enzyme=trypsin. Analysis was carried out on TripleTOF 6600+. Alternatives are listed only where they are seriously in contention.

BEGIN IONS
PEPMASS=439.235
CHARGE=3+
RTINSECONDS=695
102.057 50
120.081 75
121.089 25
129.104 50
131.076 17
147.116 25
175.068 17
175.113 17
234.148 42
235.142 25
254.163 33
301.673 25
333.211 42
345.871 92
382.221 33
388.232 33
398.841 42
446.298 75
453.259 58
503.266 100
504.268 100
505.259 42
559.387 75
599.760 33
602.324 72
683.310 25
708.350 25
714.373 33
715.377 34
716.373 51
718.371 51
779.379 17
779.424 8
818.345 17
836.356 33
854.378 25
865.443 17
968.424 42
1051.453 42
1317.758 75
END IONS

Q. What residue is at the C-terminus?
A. Arginine, symbol R.

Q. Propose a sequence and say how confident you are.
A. RPQAFNVDNVR - near certain

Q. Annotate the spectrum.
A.
120.081,Imm-F
254.163,b2
382.221,b3
388.232,y3
453.259,b4
503.266,y4
602.324,y5
714.373,b6
716.373,y6

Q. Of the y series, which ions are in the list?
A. y3, y4, y5 and y6.

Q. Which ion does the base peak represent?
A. m/z: 503.266 | Ion: y4 | Description: the last 4 residues (DNVR), charge 1+

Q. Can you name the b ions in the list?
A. b2, b3, b4 and b6.

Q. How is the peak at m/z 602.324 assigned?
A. Peak at m/z 602.324, assigned y5: the last 5 residues (VDNVR), charge 1+.